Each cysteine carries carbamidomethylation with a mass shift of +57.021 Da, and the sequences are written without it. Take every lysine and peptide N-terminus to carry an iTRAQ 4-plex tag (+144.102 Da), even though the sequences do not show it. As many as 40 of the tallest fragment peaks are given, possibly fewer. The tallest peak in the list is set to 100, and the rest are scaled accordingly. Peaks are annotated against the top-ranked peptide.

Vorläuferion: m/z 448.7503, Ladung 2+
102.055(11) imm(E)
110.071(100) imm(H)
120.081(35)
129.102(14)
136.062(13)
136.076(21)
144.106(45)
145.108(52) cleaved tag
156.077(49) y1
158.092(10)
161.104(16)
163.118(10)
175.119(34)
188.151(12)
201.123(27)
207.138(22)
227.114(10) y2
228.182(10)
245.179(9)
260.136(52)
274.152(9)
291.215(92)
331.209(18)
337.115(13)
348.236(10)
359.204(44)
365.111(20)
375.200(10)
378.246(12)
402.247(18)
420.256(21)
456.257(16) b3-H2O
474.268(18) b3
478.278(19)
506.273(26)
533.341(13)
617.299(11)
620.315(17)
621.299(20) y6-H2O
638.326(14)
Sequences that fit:
1) LESPVAH (confidence 95%)
Matched intensity: 28%
Protein match: E3 ubiquitin-protein ligase synoviolin (Syvn1, Q9DBY1)
Residues: 606-612
Protein's organism: Mus musculus
Residues the ladder does not order: L1-S3, P4-V5

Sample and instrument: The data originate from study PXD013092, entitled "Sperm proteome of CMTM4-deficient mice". In terms of species, the sample is from Mus musculus. Experimental condition: material: sperm; itraq mix: Cmtm4 knockout and wild type. Protease: trypsin. Note that the instrument was Q Exactive.